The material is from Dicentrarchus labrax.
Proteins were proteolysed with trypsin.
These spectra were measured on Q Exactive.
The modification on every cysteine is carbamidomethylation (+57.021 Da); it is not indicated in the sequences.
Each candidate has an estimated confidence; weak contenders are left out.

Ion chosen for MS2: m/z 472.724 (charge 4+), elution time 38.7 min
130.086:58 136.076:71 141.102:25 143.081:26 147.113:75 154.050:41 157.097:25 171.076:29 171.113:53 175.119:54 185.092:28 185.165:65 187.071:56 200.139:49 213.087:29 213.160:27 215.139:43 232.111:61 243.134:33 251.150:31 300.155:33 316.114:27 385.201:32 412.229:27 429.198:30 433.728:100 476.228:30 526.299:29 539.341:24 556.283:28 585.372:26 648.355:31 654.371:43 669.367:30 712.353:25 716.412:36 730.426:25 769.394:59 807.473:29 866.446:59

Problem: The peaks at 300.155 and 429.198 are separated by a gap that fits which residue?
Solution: The spacing comes out at 129.043. That corresponds to glutamate (E), residue mass 129.043.

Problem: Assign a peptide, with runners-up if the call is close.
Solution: LGEEFDETTPDDRHVK, probability 0.99

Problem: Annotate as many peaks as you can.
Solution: 433.728: y7++, 147.113: y1+, 866.446: y7+, 769.394: y6+, 130.086: y1-NH3+, 171.113: b2+, 654.371: y5+, 300.155: b3+, 385.201: y6++, 429.198: b4+, 316.114: internal-GEE, 539.341: y4+

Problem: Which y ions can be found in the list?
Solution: y1, y4, y5, y6 and y7.

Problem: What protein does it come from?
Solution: Cellular retinoic acid-binding protein 1 (fabp7a, A0A8P4KRT7), residues 67 to 82.